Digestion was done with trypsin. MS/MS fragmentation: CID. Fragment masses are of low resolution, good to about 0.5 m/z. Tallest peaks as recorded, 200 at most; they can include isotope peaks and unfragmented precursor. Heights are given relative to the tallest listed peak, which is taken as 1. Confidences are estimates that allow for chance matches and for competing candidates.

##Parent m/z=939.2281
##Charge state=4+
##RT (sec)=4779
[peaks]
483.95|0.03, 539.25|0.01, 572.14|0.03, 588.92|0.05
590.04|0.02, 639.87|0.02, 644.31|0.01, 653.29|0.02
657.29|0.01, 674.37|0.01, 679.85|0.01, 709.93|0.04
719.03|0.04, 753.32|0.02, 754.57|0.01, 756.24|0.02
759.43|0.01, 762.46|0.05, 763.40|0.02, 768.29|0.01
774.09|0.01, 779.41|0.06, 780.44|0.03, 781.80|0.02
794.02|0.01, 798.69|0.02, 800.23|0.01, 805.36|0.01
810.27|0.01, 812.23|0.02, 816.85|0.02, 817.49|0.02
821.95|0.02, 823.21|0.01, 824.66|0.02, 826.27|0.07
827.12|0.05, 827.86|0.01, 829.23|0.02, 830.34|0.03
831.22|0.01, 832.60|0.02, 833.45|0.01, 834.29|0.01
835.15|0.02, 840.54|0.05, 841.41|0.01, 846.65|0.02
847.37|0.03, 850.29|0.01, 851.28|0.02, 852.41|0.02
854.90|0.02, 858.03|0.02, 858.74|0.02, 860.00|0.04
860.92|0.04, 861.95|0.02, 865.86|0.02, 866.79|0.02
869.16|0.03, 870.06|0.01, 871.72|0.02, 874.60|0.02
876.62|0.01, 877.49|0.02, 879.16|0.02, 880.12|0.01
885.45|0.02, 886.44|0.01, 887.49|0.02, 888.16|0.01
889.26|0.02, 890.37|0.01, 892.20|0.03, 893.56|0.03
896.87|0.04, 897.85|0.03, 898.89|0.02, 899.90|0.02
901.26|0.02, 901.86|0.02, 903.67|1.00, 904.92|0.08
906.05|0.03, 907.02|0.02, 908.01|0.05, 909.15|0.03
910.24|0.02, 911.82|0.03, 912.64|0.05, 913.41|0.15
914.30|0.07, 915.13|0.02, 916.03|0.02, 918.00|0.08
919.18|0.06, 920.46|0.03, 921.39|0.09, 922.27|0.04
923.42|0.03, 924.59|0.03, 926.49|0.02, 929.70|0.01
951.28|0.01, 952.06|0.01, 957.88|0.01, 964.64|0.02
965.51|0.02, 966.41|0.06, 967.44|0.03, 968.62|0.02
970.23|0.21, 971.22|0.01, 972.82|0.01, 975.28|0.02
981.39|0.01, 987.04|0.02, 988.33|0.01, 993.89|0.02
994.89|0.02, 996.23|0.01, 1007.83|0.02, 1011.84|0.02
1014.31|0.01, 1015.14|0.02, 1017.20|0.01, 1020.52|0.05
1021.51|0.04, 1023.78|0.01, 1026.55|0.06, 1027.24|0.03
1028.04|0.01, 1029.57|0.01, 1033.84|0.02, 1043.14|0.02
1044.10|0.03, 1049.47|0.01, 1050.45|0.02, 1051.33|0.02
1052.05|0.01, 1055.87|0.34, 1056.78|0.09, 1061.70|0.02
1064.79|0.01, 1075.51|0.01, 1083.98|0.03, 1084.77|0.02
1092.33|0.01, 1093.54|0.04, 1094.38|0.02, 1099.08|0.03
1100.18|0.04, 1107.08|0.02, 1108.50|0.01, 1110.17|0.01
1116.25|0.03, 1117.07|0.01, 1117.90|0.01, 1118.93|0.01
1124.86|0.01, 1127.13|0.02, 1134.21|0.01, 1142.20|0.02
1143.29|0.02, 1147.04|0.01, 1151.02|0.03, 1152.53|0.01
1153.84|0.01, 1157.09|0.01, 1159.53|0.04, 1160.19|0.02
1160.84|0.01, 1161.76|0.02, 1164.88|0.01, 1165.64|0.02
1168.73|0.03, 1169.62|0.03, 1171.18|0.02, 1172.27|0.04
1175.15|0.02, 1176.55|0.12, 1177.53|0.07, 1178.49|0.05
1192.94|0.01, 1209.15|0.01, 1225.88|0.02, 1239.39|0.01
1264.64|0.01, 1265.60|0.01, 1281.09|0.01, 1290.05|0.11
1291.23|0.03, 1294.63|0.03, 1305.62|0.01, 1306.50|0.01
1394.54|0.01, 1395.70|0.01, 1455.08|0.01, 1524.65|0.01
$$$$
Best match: VLALYNQHNPGASASPC[Carbamidomethyl]C[Carbamidomethyl]VPQALEPLPIVYYVGR - strong
Chemical formula: C169H261N45O48S2; Calculated mass: 3752.8807 Da; Bond coverage: 2 of 33; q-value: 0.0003; Neutral mass: 3752.883 Da; Residues whose order the peaks leave open: V1-E24, P25-L26, P27-R34
Assignments:
y8	966.41
y10	1176.55
b24(2+)	1290.05
b8-H2O	921.39
b8-H2O isotope	922.27
y8 isotope	967.44
y10 isotope	1177.53